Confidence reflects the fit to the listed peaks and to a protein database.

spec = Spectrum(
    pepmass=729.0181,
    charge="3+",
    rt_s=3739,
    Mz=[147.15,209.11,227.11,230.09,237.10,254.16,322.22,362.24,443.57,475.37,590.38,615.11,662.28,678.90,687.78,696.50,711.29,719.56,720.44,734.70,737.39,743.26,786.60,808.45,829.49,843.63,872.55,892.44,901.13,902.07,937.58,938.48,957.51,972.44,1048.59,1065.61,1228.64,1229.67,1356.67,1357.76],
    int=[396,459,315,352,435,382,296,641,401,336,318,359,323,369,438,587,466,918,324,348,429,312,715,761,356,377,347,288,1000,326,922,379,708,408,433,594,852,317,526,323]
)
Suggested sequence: [Acetyl]-QTIDNSQGAYQEAFDISKK
Certainty: likely, 75%
Precursor neutral mass: 2184.032 Da
Peak annotations: 901.13 [y16^2+] | 937.58 [y8] | 1228.64 [y10] | 808.45 [y7] | 786.60 [y14^2+] | 957.51 [y17^2+ or b9] | 362.24 [y3] | 1065.61 [y9] | 1356.67 [y12] | 737.39 [y6] | 147.15 [y1] | 254.16 [b2-H2O] | 938.48 [y8 13C] | 843.63 [y15^2+] | 678.90 [y12^2+] | 615.11 [y10^2+] | 829.49 [b7] | 475.37 [y4] | 1357.76 [y12 13C] | 590.38 [y5] | 1229.67 [y10 13C] | 743.26 [y13^2+]

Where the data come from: Species listed for the study: Homo sapiens and Mus musculus. Recorded for this sample: extract: in-gel tryptic digest. Digestion enzyme: trypsin. Measured on Orbitrap Fusion Lumos (HCD). MS2 resolution: low (0.5 m/z tolerance).